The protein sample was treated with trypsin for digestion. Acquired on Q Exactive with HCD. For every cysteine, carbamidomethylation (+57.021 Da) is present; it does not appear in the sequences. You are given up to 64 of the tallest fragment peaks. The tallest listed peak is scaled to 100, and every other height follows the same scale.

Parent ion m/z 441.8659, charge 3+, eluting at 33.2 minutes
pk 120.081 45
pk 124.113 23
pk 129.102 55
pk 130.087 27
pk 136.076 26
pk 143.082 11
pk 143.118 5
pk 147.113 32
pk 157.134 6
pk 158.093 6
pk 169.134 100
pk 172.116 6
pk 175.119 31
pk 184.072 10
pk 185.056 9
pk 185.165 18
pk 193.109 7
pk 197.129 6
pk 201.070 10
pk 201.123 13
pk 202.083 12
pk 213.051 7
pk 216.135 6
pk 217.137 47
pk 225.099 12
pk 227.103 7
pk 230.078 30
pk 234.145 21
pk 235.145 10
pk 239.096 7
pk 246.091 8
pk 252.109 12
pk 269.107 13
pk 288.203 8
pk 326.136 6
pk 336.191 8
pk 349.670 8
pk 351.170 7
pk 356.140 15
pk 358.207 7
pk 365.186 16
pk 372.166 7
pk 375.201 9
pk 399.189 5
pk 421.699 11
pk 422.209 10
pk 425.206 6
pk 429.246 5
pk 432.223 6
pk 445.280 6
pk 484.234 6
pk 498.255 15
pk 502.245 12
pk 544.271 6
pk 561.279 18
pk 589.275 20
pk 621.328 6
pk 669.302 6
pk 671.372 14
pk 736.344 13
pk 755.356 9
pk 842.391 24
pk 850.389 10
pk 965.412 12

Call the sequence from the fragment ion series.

A precursor at m/z 441.8659 with charge 3+ means a neutral mass of 1322.576 Da.

Start at 19.018 (water plus a proton) and follow the y series from the C-terminus:
y1 147.113: +128.095 = K
y2 234.145: +87.032 = S
y3 365.186: +131.041 = M
y4 502.245: +137.059 = H
y5 589.275: +87.030 = S
y6 736.344: +147.069 = F
y7 850.389: +114.045 = N
y8 965.412: +115.023 = D
Whole peptide (MH+) minus the last y ion: 358.17 = a gap, left open

Reading, N- to C-terminus: [gap 358.17]DNFSHMSK (unresolved stretches are given as masses).

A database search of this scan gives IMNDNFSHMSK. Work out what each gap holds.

- IMN: calculated 358.167, observed 358.17
The peptide's calculated mass is 1322.575 Da.

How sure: almost certain, 99%
Fragment matches: y1-H2O at 129.102, a2 at 217.137, immonium F at 120.081, y1 at 147.113, y1-NH3 at 130.087, y2 at 234.145, y5 at 589.275, y3 at 365.186, int(SHM) at 356.140, y6 at 736.344, y4 at 502.245, y8 at 965.412, y7 at 850.389, int(FSH) at 372.166, y2-H2O at 216.135, y4-H2O at 484.234